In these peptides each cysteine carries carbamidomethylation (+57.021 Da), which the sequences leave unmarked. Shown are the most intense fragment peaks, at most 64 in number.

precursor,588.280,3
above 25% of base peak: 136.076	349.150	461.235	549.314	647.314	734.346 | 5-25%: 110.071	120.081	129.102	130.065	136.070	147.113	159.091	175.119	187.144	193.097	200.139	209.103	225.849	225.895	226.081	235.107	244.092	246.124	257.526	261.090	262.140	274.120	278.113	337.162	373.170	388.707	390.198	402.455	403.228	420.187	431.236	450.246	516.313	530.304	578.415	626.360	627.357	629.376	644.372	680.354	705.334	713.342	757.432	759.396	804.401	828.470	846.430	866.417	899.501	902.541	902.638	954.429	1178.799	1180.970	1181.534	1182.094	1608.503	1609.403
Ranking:
- AHQLVMEGYSWAQDK 0.99
PTMs: none | Molecular formula: C78H115N21O24S | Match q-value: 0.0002 | Species: Phaffia rhodozyma | Measured neutral mass: 1761.818 Da
Marked peaks: 110.071 H immonium | 129.102 y1-H2O | 136.076 Y immonium | 147.113 y1 | 159.091 W immonium | 209.103 b2 | 244.092 int QD | 246.124 int SW-CO | 261.090 int ME | 262.140 y2 | 274.120 int SW | 337.162 b3 | 373.170 y3-NH3 | 390.198 y3 | 450.246 b4 | 461.235 y4 | 549.314 b5 | 647.314 y5 | 680.354 b6 | 734.346 y6 | 866.417 b8 | 954.429 y8

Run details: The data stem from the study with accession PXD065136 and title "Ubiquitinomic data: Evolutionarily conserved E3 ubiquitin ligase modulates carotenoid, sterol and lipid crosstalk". Species sampled: Phaffia rhodozyma. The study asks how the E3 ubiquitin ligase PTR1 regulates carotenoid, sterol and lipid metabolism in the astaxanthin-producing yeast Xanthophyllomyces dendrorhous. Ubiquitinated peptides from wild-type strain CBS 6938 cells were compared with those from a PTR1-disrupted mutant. Experimental condition: strain: CBS 6938; genotype: wild type; material: cells; time: 12 h culture; extract: K-ε-GG ubiquitin remnant peptide enrichment. The proteins underwent trypsin digestion. The instrument was Q Exactive HF-X, and the fragmentation method was HCD.